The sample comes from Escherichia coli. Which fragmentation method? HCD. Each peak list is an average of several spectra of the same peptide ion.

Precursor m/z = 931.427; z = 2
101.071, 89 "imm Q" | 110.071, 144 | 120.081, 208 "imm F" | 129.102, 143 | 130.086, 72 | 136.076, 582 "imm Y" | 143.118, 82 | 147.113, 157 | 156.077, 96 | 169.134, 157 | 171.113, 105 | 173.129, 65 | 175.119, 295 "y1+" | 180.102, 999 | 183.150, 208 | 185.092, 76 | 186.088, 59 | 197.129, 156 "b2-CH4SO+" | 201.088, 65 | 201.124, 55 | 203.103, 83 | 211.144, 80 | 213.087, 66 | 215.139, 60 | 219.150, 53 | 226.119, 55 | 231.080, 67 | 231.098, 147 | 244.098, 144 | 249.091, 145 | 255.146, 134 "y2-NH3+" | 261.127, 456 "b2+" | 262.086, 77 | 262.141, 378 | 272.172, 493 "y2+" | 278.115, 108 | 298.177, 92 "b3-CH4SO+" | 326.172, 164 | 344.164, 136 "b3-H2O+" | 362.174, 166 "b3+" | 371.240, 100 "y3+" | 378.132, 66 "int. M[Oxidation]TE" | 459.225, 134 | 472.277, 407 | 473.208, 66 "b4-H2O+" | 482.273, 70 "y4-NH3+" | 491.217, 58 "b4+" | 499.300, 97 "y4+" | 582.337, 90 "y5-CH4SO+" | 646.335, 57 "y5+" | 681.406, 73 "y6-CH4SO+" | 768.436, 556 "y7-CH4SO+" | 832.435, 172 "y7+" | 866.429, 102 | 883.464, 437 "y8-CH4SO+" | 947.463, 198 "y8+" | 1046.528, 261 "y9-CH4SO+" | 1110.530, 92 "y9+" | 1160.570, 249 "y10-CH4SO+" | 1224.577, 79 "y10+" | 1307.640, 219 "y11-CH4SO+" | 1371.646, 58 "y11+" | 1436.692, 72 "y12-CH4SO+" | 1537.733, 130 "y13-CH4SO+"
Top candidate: LM[Oxidation]TEFNYN[Deamidated]SVM[Oxidation]QVPR
Est. probability: 99%
Explained intensity: 56%
Bond coverage: 12 of 14
Source protein: Large ribosomal subunit protein uL5 (rplE, P62399)
Taxon: Escherichia coli
Stretches of unproven order: L1-M2, S9-V10